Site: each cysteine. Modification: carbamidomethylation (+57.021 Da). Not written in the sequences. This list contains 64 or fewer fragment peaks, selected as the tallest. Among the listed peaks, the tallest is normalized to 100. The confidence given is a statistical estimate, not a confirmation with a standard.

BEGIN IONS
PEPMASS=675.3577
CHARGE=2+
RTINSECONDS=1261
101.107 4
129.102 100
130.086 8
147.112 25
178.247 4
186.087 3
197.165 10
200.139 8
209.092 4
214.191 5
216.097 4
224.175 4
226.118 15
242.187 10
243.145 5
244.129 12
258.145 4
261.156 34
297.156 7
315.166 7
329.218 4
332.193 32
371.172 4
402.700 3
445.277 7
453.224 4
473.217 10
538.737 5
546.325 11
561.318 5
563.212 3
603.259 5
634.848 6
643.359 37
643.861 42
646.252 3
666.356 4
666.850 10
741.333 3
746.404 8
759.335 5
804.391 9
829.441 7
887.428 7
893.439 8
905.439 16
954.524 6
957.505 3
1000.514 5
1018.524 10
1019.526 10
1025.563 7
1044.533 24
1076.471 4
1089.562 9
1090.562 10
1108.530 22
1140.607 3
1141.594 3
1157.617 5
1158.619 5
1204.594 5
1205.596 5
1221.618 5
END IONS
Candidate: KISQM(+15.99)AETIANK
Estimated probability: 0.99
Precursor error: -0.9 ppm; Matched intensity: 84%; Bonds covered: 10 of 11; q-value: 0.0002; Order not fixed by the main ion series: A6-E7
Explained peaks: 101.11 a1; 129.10 y1-H2O; 130.09 y1-NH3; 147.11 y1; 186.09 AN internal; 214.19 a2; 216.10 SQ internal; 224.18 b2-H2O; 242.19 b2; 243.15 y2-H2O; 244.13 y2-NH3; 261.16 y2; 315.17 y3-NH3; 329.22 b3; 332.19 y3; 402.70 b7 2+; 445.28 y4; 453.22 b8 2+; 546.33 y5; 643.36 precursor-CH4SO 2+; 643.86 precursor-CH4SO 2+ isotope; 666.36 precursor-H2O 2+; 666.85 precursor-NH3 2+; 746.40 y7; 804.39 b7; 829.44 y8-CH4SO; 887.43 b8-H2O; 893.44 y8; 905.44 b8; 954.52 b9-CH4SO; 957.51 y9-CH4SO; 1000.51 b9-H2O; 1018.52 b9; 1019.53 b9 isotope; 1025.56 b10-CH4SO; 1044.53 y10-CH4SO; 1089.56 b10; 1090.56 b10 isotope; 1108.53 y10; 1157.62 y11-CH4SO; 1158.62 y11-CH4SO isotope; 1204.59 y11-NH3; 1205.60 y11-NH3 isotope; 1221.62 y11

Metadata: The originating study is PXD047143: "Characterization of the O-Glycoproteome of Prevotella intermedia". The sample was sourced from Prevotella intermedia ATCC 25611 = DSM 20706. Peptides were generated by digestion with trypsin. Fragmentation by HCD; spectra measured on Orbitrap Fusion Lumos.